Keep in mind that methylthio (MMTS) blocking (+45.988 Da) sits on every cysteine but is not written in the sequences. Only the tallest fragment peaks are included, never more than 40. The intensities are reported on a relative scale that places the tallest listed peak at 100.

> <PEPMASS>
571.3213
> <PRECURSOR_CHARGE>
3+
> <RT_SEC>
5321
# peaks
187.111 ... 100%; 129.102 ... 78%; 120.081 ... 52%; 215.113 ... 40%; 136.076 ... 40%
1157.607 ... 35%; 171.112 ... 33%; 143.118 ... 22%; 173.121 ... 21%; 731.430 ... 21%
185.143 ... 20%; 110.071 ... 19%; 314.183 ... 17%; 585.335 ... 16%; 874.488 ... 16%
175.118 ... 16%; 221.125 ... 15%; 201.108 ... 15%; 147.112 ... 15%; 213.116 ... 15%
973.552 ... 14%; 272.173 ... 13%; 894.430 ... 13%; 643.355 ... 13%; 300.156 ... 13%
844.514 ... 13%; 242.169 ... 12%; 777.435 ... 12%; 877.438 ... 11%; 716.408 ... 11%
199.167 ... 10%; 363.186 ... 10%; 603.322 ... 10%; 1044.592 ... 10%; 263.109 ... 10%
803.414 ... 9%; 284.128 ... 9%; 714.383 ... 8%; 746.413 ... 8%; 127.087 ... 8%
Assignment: DVVIKPDAPSTLLSEK
Confidence in the match: highly likely, 90%
Also possible: none
Theoretical neutral mass: 1710.9404 Da | Bond coverage: 6 of 15 | Protein match: Geranylgeranyl transferase type-2 subunit beta (RABGGTB, F1P4E5) | Location: 7-22 | Taxon: Gallus gallus | Precursor neutral mass: 1710.942 Da | Order taken from the database: D1-I4, P6-A8, S10-L13, S14-E15
Peak labels: y1-H2O (129.102); y1 (147.112); a2 (187.111); y3 (363.186); y12^2 (643.355); y7 (777.435); y8 (874.488); y11 (1157.607)

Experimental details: Sample from Gallus gallus. Digest: trypsin. MS/MS acquired on Q Exactive.